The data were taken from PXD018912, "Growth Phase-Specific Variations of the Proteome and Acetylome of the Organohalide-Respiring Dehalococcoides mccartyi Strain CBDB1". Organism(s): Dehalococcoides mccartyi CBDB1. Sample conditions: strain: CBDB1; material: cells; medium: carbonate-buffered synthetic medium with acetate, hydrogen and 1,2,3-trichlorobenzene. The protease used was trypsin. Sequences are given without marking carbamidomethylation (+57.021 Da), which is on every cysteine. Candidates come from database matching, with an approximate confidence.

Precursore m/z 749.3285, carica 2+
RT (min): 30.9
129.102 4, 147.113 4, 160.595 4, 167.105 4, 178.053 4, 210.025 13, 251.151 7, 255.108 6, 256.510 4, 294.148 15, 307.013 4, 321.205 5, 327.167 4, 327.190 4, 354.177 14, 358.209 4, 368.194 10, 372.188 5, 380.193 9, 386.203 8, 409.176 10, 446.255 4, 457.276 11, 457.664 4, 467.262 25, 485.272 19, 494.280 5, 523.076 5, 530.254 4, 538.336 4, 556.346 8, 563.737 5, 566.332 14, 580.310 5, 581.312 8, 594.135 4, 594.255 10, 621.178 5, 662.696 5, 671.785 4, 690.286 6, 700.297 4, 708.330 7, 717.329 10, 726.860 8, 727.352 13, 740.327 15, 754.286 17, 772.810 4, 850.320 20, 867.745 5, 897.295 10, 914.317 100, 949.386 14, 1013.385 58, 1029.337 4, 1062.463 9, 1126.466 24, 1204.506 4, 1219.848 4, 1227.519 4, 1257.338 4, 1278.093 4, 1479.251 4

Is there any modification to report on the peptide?
Yes, the peptide has oxidation on M13.

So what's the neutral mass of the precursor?
Taking the proton mass 1.00728 off the m/z and then multiplying by 2 gives 1496.642 Da.

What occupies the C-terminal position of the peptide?
K, lysine.

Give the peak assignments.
{"147.11": "y1", "294.15": "y2", "409.18": "y3", "594.26": "y5", "754.29": "y6", "914.32": "y7", "457.66": "y7++", "1013.39": "y8", "1126.47": "y9", "563.74": "y9++", "1227.52": "y10", "372.19": "b5", "485.27": "b6", "1204.51": "b12", "530.25": "y5-CH4SO", "690.29": "y6-CH4SO", "850.32": "y7-CH4SO", "897.30": "y7-NH3", "949.39": "y8-CH4SO", "1062.46": "y9-CH4SO", "354.18": "b5-H2O", "467.26": "b6-H2O", "566.33": "b7-H2O", "129.10": "a2", "457.28": "a6", "717.33": "parent-CH4SO++", "740.33": "parent-H2O++"}

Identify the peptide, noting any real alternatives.
- VGGGTLVCCGQDM[+15.9949]K [very strong, 99%]

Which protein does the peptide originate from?
Desulforedoxin (cbdbA1720, A0A916KNI8), residues 24 to 37.

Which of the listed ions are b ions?
b5, b6 and b12.